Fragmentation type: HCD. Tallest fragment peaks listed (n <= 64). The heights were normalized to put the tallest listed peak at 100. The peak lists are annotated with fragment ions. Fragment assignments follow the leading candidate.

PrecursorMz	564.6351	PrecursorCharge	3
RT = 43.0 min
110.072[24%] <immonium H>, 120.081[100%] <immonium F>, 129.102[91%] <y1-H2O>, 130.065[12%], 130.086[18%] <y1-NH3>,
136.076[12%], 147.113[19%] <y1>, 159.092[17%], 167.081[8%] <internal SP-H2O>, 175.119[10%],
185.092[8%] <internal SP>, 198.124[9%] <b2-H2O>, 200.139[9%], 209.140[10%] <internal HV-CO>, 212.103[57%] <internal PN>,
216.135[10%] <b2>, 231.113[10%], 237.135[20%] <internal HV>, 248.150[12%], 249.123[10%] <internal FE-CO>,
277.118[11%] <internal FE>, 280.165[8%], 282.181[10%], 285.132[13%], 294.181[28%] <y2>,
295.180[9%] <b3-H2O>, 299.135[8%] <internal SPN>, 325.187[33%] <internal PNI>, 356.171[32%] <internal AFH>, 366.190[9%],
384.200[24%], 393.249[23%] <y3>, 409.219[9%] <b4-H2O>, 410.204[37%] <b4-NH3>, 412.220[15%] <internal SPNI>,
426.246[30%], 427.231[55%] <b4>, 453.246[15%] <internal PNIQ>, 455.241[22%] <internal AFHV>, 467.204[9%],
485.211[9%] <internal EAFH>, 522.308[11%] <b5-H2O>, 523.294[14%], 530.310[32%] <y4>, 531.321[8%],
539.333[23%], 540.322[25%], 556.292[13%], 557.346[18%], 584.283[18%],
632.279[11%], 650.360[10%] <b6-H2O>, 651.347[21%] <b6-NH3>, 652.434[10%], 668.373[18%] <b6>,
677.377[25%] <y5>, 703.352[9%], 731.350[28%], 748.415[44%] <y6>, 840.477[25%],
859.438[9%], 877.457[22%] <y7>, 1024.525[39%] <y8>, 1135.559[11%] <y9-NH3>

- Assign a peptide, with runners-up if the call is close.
    KSPNIQFEAFHVFK (confidence 99%)

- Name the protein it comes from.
  Calcium-binding protein 39-like (CAB39L, Q9H9S4), residues 265 to 278.

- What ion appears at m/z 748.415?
  What appears at m/z 748.415 is y6, namely the last 6 residues (AFHVFK), charge 1+.

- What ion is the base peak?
  The peak at m/z 120.081 is assigned to immonium F, which represents the immonium ion of phenylalanine.

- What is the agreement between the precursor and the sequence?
  That is an error of +0.2 ppm, since the calculated m/z is 564.6350.